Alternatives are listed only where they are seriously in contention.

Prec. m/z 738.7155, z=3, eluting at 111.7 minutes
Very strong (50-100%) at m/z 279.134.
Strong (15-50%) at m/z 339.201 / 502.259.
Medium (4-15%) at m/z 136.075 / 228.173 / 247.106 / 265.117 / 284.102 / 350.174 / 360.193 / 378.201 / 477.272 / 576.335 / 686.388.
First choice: YTIVVSATASDAAPLQYLAPY
Match confidence: 0.90
Alternative assignments: n/a
Modifications: none | Monoisotopic mass: 2213.1256 Da | Precursor mass error: -0.4 ppm | Bond coverage: 6 of 20 | Specificity: one end was not made by the enzyme | Stretches of unproven order: Y1-T2, S6-L18, P20-Y21
Peaks accounted for: immonium Y (136.08); b2-H2O (247.11); b2 (265.12); y2 (279.13); PLQ internal (339.20); y3 (350.17); b3-H2O (360.19); b3 (378.20); b4 (477.27); b5 (576.34); PLQYLA internal (686.39)

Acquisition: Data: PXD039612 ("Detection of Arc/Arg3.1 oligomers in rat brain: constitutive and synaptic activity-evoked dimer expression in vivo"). Sample from Rattus norvegicus. Digestion was done with trypsin. Acquired on Orbitrap Exploris 480 with HCD.